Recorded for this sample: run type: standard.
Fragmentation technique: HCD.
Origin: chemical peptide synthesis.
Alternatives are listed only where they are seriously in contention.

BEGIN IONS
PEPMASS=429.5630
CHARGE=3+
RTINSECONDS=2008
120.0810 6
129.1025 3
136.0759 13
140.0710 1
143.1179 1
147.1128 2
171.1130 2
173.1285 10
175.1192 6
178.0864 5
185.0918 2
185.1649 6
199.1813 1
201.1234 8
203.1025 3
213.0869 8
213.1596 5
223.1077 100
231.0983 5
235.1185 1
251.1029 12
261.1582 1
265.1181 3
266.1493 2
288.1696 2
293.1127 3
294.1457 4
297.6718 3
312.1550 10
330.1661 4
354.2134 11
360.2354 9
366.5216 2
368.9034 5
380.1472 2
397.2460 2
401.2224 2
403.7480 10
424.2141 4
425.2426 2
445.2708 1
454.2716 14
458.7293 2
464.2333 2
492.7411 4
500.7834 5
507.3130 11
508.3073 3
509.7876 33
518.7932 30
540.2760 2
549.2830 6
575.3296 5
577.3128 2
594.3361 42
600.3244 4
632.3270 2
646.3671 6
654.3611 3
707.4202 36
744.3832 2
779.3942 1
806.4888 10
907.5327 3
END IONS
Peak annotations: 120.0810 immonium F; 136.0759 immonium Y; 173.1285 int(TV-CO); 175.1192 y1+; 185.1649 int(VL-CO); 201.1234 int(TV); 203.1025 int(ET-CO); 213.0869 int(ET-H2O); 213.1596 int(VL); 223.1077 a2+; 231.0983 int(ET); 251.1029 b2+; 265.1181 int(YE-CO); 293.1127 int(YE); 297.6718 y5++; 312.1550 int(ETV-H2O); 330.1661 int(ETV); 354.2134 y6++; 360.2354 y3+; 380.1472 b3+; 403.7480 y7++; 445.2708 y8-H2O++; 454.2716 y8++; 509.7876 y9-H2O++; 518.7932 y9++; 577.3128 y5-NH3+; 594.3361 y5+; 600.3244 y10++; 707.4202 y6+; 806.4888 y7+; 907.5327 y8+
Sequence: SYETVLSFGKR [very high]
Modifications: none
Matched intensity: 80%
Residues whose order the peaks leave open: S7-F8, G9-K10